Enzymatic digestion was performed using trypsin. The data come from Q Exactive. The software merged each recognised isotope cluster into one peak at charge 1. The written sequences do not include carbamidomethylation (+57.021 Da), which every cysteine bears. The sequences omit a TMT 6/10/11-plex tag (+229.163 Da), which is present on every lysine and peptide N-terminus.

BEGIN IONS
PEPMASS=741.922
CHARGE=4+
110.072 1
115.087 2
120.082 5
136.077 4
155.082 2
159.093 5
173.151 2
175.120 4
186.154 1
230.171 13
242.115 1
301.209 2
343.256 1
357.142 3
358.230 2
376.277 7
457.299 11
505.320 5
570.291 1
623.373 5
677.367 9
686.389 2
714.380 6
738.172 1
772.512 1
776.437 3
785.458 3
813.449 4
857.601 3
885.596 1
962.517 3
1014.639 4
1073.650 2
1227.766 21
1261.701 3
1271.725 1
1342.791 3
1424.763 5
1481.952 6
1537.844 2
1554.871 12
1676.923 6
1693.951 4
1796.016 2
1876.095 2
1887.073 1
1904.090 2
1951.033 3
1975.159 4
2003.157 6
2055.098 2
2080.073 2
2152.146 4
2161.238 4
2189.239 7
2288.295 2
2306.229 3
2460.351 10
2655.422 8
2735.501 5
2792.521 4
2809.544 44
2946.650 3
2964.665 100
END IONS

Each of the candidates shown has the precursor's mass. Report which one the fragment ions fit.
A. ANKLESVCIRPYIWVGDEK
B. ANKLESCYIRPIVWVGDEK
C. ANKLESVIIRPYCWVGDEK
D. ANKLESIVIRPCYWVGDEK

B; ANKLESCYIRPIVWVGDEK.

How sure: confident
Identified fragments: immonium Y at 136.077, immonium W at 159.093, tag ion at 230.171, b1 at 301.209, y1 at 376.277, y2 at 505.320, y4 at 677.367, b3 at 772.512, y5 at 776.437, a4 at 857.601, b4 at 885.596, y6 at 962.517, b5 at 1014.639, b7 at 1261.701, y9 at 1271.725, b8 at 1424.763, b9 at 1537.844, b10-NH3 at 1676.923, b10 at 1693.951, a12 at 1876.095, b12-NH3 at 1887.073, b12 at 1904.090, y14 at 1951.033, a13 at 1975.159, b13 at 2003.157, y15 at 2080.073, a14 at 2161.238, b14 at 2189.239, b15 at 2288.295, b17 at 2460.351, precursor at 2964.665